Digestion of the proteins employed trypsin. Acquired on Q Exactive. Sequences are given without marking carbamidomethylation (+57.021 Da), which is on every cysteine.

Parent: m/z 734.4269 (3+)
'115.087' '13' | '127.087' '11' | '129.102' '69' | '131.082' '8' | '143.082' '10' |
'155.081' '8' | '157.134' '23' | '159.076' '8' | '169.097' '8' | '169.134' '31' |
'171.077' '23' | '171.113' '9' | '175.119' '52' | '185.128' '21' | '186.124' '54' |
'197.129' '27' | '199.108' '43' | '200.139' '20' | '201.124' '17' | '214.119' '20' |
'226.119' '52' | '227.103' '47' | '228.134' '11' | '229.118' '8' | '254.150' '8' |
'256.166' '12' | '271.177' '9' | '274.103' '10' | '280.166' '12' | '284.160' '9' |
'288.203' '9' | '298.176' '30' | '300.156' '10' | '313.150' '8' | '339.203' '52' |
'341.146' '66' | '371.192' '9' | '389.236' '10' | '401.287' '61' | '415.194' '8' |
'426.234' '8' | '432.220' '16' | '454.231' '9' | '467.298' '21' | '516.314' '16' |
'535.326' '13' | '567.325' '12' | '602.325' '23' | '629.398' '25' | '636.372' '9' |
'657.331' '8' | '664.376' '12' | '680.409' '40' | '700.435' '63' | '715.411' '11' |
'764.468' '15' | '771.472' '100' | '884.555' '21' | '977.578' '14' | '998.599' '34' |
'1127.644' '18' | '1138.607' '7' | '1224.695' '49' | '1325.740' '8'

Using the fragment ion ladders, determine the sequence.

The 3+ precursor ion, m/z 734.4269, has neutral mass 2200.259 Da.

y ions read from the C-terminal end; the starting point is water plus a proton (19.018):
y1 175.119: +156.101 = R
y2 288.203: +113.084 = L/I
y3 401.287: +113.084 = L/I
y4 516.314: +115.027 = D
y5 629.398: +113.084 = L/I
y6 700.435: +71.037 = A
y7 771.472: +71.037 = A
y8 884.555: +113.083 = L/I
y9 998.599: +114.044 = N
y10 1127.644: +129.045 = E
y11 1224.695: +97.051 = P
y12 1325.740: +101.045 = T
Beyond the last y ion, up to the whole peptide (MH+): 875.53 = residues left unassigned

Starting from a proton (1.007), the b series reads from the N-terminus:
b2 214.119: +213.112 = tentatively G + R, or N + V, order unknown
b 567.325: +353.206 = residues left unassigned
b 680.409: +113.084 = L/I
b 977.578: +297.169 = residues left unassigned

Between the cleavages of b 680.409 and y 1325.740, by the precursor mass: 196.12 = tentatively P + V, order unknown

Putting the steps together: {213.112}{353.206}L{196.12}TPENLAALDLLR. This is not a full sequence. I and L are not distinguished.

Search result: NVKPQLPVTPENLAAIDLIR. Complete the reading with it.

NV accounts for the 213.112 gap (calc. 213.111).
KPQ accounts for the 353.206 gap (calc. 353.206).
PV accounts for the 196.12 gap (calc. 196.121).
Whole peptide: calculated 2200.258 Da, measured 2200.259.

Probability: 0.99
Fragment annotation: 175.12 y1, 288.20 y2, 401.29 y3, 516.31 y4, 629.40 y5, 700.44 y6, 771.47 y7, 884.56 y8, 998.60 y9, 1127.64 y10, 1224.70 y11, 1325.74 y12, 214.12 b2, 567.33 b5, 680.41 b6, 389.24 b7²⁺, 977.58 b9, 271.18 y2-NH3, 186.12 a2, 115.09 int(AA-CO), 143.08 int(AA), 157.13 int(LA-CO), 169.13 int(PV-CO), 171.11 int(TP-CO), 185.13 int(LA), 197.13 int(PV), 199.11 int(TP), 200.14 int(NL-CO), 201.12 int(VT), 226.12 int(PQ), 227.10 int(PE), 228.13 int(NL), 229.12 int(ID), 256.17 int(LAA), 280.17 int(PVT-H2O), 298.18 int(PVT), 300.16 int(AID), 339.20 int(PQL), 341.15 int(PEN), 371.19 int(AAID), 454.23 int(PENL), 467.30 int(KPQL), 535.33 int(PQLPV), 636.37 int(PQLPVT)